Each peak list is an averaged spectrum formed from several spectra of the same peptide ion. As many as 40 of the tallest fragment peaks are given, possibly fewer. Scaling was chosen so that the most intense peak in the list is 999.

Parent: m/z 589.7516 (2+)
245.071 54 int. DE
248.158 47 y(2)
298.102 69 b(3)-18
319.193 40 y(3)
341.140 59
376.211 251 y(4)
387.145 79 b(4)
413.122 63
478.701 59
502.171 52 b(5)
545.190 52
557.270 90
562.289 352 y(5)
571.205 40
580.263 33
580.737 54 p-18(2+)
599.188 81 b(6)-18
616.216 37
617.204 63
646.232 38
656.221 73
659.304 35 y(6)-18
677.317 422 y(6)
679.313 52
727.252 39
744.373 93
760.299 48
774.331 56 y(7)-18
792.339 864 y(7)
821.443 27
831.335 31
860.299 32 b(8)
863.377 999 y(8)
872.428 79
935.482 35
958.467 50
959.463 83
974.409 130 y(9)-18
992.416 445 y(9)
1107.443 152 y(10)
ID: ADEADDWGATK
Confidence in the match: firm
Mods: none
Formula: C49H71N13O21
Intensity explained: 79%
Backbone bonds with an ion: 9 of 10

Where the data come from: The biological material was derived from Zea mays. Acquired with CID fragmentation.